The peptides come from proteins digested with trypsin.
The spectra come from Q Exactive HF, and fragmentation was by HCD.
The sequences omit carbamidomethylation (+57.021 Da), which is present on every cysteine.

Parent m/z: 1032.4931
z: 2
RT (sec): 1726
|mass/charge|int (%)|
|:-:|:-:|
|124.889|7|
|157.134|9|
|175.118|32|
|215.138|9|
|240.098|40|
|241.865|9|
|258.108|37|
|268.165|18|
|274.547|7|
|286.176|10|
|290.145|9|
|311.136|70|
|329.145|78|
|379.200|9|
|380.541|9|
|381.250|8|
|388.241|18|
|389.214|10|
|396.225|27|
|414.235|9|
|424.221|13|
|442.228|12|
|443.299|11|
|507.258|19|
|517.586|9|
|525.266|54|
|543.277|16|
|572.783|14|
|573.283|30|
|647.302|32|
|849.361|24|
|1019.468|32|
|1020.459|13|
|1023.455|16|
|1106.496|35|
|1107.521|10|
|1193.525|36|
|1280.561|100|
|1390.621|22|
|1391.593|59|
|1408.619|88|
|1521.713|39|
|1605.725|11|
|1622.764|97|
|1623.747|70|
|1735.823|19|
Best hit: EQAITIQSSSGLSDEEVDR 99%
Modifications: none; Calculated monoisotopic mass: 2062.9655 Da; Precursor mass error: +3.0 ppm; Share of listed intensity explained: 77%; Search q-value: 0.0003; Precursor neutral mass: 2062.972 Da
Peaks accounted for: 175.12: y1; 215.14: internal IT; 240.10: b2-H2O; 258.11: b2; 268.17: internal AIT-H2O; 286.18: internal AIT; 290.15: y2; 311.14: b3-H2O; 329.15: b3; 389.21: y3; 414.24: a4; 424.22: b4-H2O; 442.23: b4; 525.27: b5-H2O; 543.28: b5; 647.30: y5; 849.36: y7; 1019.47: y9; 1106.50: y10; 1193.53: y11; 1280.56: y12; 1390.62: y13-H2O; 1391.59: y13-NH3; 1408.62: y13; 1521.71: y14; 1605.73: y15-NH3; 1622.76: y15; 1735.82: y16